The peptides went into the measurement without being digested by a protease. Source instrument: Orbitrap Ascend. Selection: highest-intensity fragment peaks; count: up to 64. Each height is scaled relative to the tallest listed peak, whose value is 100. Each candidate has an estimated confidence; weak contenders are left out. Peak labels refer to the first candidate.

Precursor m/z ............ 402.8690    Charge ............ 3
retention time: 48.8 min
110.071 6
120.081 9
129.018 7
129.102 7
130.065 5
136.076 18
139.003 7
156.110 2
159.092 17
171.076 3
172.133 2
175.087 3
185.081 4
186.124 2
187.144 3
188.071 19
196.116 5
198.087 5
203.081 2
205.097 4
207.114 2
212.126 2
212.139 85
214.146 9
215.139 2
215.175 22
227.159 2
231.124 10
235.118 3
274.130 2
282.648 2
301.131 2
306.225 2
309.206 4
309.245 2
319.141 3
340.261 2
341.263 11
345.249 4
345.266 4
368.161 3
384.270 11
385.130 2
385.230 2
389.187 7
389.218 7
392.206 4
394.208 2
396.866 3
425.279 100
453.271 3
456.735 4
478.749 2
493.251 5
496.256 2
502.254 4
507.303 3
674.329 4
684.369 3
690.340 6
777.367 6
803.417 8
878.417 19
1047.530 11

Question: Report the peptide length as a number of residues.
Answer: A total of 10 residues.

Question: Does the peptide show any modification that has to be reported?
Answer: None to report.

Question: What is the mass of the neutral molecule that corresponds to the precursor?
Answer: It is 1205.585 Da, since (m/z − 1.00728) × 3 gives that value.

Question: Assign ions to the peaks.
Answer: 205.097 y1 +W | 368.161 y2 +Y | 690.340 y5 +GKH | 777.367 y6 +S | 389.187 y6^2+ | 878.417 y7 +T | 496.256 y8^2+ +I | 198.087 b2-H2O | 684.369 b7-H2O | 396.866 precursor-H2O^3+ | 110.071 immonium H | 136.076 immonium Y | 159.092 immonium W

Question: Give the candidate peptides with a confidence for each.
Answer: QSITSGKHYW
Reliability: 99%
Competing matches: none found

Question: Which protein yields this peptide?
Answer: Tripartite motif-containing protein 5 (TRIM5, Q9C035), residues 352 to 361.